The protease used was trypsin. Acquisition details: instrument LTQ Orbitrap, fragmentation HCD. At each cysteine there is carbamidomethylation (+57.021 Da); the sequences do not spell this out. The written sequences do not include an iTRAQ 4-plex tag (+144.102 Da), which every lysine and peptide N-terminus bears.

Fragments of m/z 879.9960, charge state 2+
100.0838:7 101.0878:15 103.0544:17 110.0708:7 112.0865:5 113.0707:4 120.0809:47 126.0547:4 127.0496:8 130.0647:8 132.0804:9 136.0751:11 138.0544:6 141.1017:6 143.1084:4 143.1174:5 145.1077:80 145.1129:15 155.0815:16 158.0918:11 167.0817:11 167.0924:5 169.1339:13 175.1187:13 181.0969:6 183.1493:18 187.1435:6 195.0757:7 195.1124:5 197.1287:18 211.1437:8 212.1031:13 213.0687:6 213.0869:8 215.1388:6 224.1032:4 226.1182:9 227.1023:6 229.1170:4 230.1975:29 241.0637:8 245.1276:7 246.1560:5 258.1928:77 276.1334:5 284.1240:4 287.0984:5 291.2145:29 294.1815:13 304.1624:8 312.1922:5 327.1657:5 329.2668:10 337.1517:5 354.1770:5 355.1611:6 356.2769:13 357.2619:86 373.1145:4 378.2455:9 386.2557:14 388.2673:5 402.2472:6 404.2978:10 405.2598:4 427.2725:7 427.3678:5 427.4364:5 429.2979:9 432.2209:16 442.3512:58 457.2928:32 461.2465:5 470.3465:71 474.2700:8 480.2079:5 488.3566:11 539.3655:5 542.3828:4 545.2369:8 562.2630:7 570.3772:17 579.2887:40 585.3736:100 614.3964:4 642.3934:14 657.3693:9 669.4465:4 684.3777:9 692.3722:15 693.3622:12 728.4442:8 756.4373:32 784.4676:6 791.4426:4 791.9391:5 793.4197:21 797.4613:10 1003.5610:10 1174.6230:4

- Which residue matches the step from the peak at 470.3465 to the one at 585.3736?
  It works out to 115.0271, which fits asparagine (N) with deamidation (residue mass 115.0269).

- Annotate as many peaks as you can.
  175.1187 y1
304.1624 y2
432.2209 y3
579.2887 y4
692.3722 y5
793.4197 y6
1003.5610 y8
1174.6230 y10
258.1928 b1
357.2619 b2
470.3465 b3
585.3736 b4
642.3934 b5
756.4373 b6
158.0918 y1-NH3
562.2630 y4-NH3
693.3622 y12-NH3^2
230.1975 a1
329.2668 a2
442.3512 a3
614.3964 a5
728.4442 a6
183.1493 int(PI-CO)
187.1435 int(IT-CO)
197.1287 int(IT-H2O)
211.1437 int(PI)
212.1031 int(NP)
215.1388 int(IT)
229.1170 int(IN(+0.98))
276.1334 int(FQ)
287.0984 int(N(+0.98)GN)
294.1815 int(PIT-H2O)
312.1922 int(PIT)
112.0865 imm. R-NH3
120.0809 imm. F
145.1077 cleaved tag

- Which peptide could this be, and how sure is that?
  LVIN(+0.98)GNPITIFQER - 0.99

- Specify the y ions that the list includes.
  y1, y2, y3, y4, y5, y6, y8 and y10.

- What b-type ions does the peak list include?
  b1, b2, b3, b4, b5 and b6.

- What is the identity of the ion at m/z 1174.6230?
  Assignment for m/z 1174.6230: y10, i.e. the last 10 residues (GNPITIFQER), charge 1+.

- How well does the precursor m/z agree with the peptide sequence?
  Using the theoretical m/z of 879.9972, one obtains an error of -1.3 ppm.